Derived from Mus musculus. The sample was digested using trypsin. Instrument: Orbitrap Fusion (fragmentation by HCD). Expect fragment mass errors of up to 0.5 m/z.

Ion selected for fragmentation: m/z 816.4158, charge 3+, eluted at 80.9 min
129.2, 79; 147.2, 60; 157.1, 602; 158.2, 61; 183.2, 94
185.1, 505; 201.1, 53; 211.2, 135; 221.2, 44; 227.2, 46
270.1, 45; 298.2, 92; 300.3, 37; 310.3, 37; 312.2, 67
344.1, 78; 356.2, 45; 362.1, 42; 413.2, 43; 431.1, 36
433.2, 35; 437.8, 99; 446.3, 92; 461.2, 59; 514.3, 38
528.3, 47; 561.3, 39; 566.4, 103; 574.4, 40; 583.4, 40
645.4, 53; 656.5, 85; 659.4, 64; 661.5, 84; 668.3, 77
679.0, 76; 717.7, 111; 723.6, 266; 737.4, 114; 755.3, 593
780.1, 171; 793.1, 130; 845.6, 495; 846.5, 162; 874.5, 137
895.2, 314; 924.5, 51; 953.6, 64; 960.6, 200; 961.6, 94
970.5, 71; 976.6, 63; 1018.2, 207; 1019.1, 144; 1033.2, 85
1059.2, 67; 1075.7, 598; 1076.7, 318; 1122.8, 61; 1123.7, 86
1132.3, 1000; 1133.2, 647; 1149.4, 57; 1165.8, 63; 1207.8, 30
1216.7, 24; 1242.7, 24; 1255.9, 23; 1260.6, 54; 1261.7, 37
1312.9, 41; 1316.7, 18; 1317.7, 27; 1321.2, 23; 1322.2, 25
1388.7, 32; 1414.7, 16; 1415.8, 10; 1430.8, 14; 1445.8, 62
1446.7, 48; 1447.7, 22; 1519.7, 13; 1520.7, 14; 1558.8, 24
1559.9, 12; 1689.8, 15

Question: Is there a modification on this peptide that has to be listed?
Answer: Nope.

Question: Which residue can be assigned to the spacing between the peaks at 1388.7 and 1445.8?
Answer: Spacing 57.1 -> glycine (G), residue mass 57.0.

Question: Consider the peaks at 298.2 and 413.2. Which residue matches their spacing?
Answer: Observed 115.0, residue mass 115.0, matched to aspartate (D).

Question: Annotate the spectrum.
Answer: 129.2 y1-H2O, 147.2 y1, 157.1 a2, 185.1 b2, 270.1 a3, 298.2 b3, 356.2 y3-H2O, 413.2 b4, 437.8 y7(2+), 528.3 b5, 566.4 y10(2+), 659.4 b6, 717.7 y19(3+), 723.6 y13(2+), 737.4 y6, 755.3 y20(3+), 780.1 y14(2+), 793.1 y21(3+), 845.6 y15(2+), 874.5 y7, 895.2 y16(2+), 960.6 y17(2+), 970.5 y8-NH3, 1018.2 y18(2+), 1075.7 y19(2+), 1132.3 y20(2+), 1242.7 y11-H2O, 1260.6 y11, 1261.7 y11 isotope, 1316.7 b12, 1388.7 y12, 1445.8 y13, 1446.7 y13 isotope, 1558.8 y14, 1559.9 y14 isotope, 1689.8 y15

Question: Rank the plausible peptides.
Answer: AILDDMVMLGKESGLHSFEQVK - 0.99

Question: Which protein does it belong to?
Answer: Long-chain-fatty-acid--CoA ligase 6 (Acsl6, Q91WC3), residues 633 to 654.

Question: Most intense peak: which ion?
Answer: m/z 1132.3 is labelled y20(2+), which refers to the last 20 residues (LDDMVMLGKESGLHSFEQVK), charge 2+.

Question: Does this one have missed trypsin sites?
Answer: Uncut after K11; total 1.

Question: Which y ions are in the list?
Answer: y1, y6, y7, y10, y11, y12, y13, y14, y15, y16, y17, y18, y19, y20 and y21.